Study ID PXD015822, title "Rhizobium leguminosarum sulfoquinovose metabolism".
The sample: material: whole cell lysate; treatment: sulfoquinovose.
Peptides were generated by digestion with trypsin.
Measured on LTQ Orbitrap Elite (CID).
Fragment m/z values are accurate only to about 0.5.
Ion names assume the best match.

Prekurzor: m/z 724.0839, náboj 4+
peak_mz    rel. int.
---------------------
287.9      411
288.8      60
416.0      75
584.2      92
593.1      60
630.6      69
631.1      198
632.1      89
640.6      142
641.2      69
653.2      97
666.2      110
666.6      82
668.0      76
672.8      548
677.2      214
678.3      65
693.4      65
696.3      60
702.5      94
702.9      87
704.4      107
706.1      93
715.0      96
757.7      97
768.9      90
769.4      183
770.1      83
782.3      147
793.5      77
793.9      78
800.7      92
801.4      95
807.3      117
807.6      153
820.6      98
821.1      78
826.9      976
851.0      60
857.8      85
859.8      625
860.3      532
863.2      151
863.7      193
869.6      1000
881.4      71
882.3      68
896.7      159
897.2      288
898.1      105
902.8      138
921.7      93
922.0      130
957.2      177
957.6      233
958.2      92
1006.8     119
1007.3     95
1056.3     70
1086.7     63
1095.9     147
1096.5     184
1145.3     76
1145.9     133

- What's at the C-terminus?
  Arginine (R).

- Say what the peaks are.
  287.9 -> y2 +LR, 653.2 -> y5 +HLD, 881.4 -> y7 +VE, 807.3 -> y15²⁺, 769.4 -> y21³⁺, 826.9 -> y23³⁺ +GD, 859.8 -> y24³⁺ +V, 416.0 -> b4, 897.2 -> b9, 640.6 -> b12²⁺ +MDH, 757.7 -> b14²⁺ +YA, 851.0 -> b16²⁺ +AD, 922.0 -> b18²⁺ +AA, 957.6 -> b19²⁺ +A, 1006.8 -> b20²⁺ +V, 869.6 -> b25³⁺, 782.3 -> y6 or b8, 898.1 -> b9+i

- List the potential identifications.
  STQVGDGHDMDHYAADAAAVVEHLDLR
Assignment confidence: firm, 99%

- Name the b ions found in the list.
  b4, b9, b12, b14, b16, b18, b19, b20 and b25.